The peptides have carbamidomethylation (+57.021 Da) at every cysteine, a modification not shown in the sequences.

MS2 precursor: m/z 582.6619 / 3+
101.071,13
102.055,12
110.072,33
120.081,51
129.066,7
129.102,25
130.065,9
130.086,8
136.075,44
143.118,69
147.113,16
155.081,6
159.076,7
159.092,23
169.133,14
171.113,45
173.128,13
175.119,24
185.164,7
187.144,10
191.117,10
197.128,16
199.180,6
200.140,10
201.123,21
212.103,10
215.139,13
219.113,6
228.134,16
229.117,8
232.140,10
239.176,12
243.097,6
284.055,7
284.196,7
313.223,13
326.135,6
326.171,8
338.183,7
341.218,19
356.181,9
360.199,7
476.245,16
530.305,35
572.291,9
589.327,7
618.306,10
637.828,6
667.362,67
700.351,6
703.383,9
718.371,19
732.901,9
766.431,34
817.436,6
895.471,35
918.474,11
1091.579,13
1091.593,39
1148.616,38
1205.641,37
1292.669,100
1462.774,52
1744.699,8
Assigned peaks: 175.12 y1 +R | 232.14 y2 +G | 360.20 y3 +Q | 530.31 y5 +GL | 667.36 y6 +H | 766.43 y7 +V | 895.47 y8 +E | 1091.59 y10 +PV | 1148.62 y11 +G | 1205.64 y12 +G | 1292.67 y13 +S | 703.38 y14 2+ +L | 1462.77 y15 +G | 171.11 b2 +GI | 284.20 b3 +I | 341.22 b4 +G | 637.83 y13-H2O 2+ | 143.12 a2 | 313.22 a4 | 155.08 internal GP | 169.13 internal PV-CO | 173.13 internal LS-CO | 197.13 internal PV | 201.12 internal LS | 212.10 internal GGP | 229.12 internal VE | 326.17 internal PVE | 101.07 immonium Q | 102.06 immonium E | 110.07 immonium H
Possible sequences: {"GIIGLSGGPVEVHGLQGR": "high"}
Calculated monoisotopic mass: 1744.9584 Da
Explained intensity: 65%
Bond coverage: 14 of 17
Species: Danio rerio
Order not shown by the fragments: G1-I2, P9-V10, G14-L15

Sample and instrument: Species of origin: Danio rerio. Conditions of this sample: material: larval heads. Cleaved with trypsin. Source instrument: Q Exactive. Processing: isotope clusters collapsed and converted to charge 1; other peaks left as measured.